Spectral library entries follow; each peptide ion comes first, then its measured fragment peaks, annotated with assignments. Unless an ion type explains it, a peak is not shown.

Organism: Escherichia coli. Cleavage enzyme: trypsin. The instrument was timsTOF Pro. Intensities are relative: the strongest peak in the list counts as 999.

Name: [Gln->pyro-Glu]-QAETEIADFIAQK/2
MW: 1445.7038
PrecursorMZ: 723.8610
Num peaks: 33
275.173 16 y2
284.124 21 a3
312.118 84 b3
334.138 33 int(ADF)
344.179 25 int(TEI)
346.208 140 y3
385.169 50 a4
395.155 394 b4-H2O
396.715 13 y7++
413.165 133 b4
447.220 76 int(IADF)
459.287 67 y4
514.211 28 a5
524.195 433 b5-H2O
542.204 217 b5
606.356 215 y5
627.296 48 a6
637.278 51 b6-H2O
655.288 199 b6
708.309 12 b7-H2O
714.848 21 prec-H2O++
721.381 210 y6
726.327 26 b7
774.402 21 y7-H2O
775.387 48 y7-NH3
792.416 999 y7
823.337 15 b8-H2O
841.352 28 b8
888.472 23 y8-NH3
905.500 593 y8
1016.522 27 y9-H2O
1034.541 203 y9
1135.591 56 y10
Chance of being right: 0.99

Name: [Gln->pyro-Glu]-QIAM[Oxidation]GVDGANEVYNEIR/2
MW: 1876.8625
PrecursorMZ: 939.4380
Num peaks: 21
417.245 49 y3
443.196 510 b4
500.215 599 b5
531.284 490 y4
554.277 48 y9++
571.290 440 a6
599.284 660 b6
694.347 999 y5
714.309 194 b7
771.324 409 b8
793.413 175 y6
842.360 284 b9
922.451 219 y7
1036.503 323 y8
1085.455 248 b11
1164.561 443 y10
1279.583 522 y11
1564.683 220 y14-H2O
1582.712 147 y14
1635.724 75 y15-H2O
1653.745 265 y15
Chance of being right: 0.99

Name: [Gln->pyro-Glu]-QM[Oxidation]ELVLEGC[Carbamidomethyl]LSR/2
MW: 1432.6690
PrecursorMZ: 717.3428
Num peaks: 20
259.076 71 b2
324.118 27 b3-CH4SO
388.117 518 b3
437.198 22 b4-CH4SO
473.202 90 a4
483.190 16 b4-H2O
501.198 373 b4
535.261 94 y4
572.271 38 a5
592.280 304 y5
600.261 168 b5
695.338 14 b6-H2O
703.309 61 y6-H2O
713.352 33 b6
721.322 473 y6
816.402 30 y7-H2O
834.406 999 y7
915.457 23 y8-H2O
933.474 461 y8
1046.558 12 y9
Chance of being right: 0.99